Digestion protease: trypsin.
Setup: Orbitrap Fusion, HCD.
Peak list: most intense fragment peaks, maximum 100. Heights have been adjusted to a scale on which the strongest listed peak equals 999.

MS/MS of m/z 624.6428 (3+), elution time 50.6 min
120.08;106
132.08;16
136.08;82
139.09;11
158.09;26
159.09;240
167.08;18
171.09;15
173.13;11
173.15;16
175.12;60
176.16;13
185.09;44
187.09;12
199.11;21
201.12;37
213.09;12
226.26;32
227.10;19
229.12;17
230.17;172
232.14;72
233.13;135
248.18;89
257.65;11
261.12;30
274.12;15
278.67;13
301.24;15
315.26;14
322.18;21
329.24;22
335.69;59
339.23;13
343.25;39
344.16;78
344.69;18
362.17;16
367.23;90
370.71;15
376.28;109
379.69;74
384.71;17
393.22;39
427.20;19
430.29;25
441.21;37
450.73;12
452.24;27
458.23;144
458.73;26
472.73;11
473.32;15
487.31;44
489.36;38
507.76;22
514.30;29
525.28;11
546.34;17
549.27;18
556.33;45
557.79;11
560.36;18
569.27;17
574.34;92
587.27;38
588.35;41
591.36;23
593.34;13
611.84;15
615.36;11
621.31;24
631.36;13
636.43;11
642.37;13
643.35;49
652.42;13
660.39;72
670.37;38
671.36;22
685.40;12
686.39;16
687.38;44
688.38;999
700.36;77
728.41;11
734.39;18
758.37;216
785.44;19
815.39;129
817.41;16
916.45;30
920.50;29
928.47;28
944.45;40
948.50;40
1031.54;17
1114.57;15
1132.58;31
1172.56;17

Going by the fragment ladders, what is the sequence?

The precursor at m/z 624.6428, charge 3+, has a neutral mass of 1870.907 Da.

Take water plus a proton (19.018) as the start and read the y series from the C-terminus:
y1 175.12: +156.10 = R
y2 232.14: +57.02 = G
y4 458.23: +226.09 = maybe E + P; order not shown
y5 587.27: +129.04 = E
y6 700.36: +113.09 = L/I
y7 815.39: +115.03 = D
y8 928.47: +113.08 = L/I
The last y ion falls 943.44 short of MH+, which corresponds to a gap that this step does not resolve

Stepping through the b ions from the N-terminus, beginning from a proton (1.007):
b1 367.23: +366.22 = H with the terminal +229.16
b2 514.30: +147.07 = F
b3 643.35: +129.05 = E
b4 758.37: +115.02 = D
b5 944.45: +186.08 = W
b7 1172.56: +228.11 = maybe D + L/I, or E + V, or M + P; order not shown

These steps get as far as [+229.1629]-HFEDWLDLE<gap 226.09>GR, leaving the gaps open. L = Leu or Ile.

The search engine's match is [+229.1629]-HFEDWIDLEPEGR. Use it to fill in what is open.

226.09: PE, 226.095 by calculation
Calculated mass 1870.905 Da; observed 1870.907 Da.

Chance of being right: 0.99
Interpreted peaks: immonium F 120.08 | y1-NH3 158.09 | immonium W 159.09 | y1 175.12 | intact tag 230.17 | y2 232.14 | b2++ 257.65 | b3++ 322.18 | a1 339.23 | y3-NH3 344.16 | b1 367.23 | b4++ 379.69 | y4-NH3 441.21 | y4 458.23 | b5++ 472.73 | b2 514.30 | y9-NH3++ 549.27 | y5-H2O 569.27 | y5 587.27 | a3 615.36 | b3 643.35 | y6 700.36 | b4 758.37 | y7 815.39 | a5 916.45 | y8 928.47 | b5 944.45 | y9 1114.57 | b7 1172.56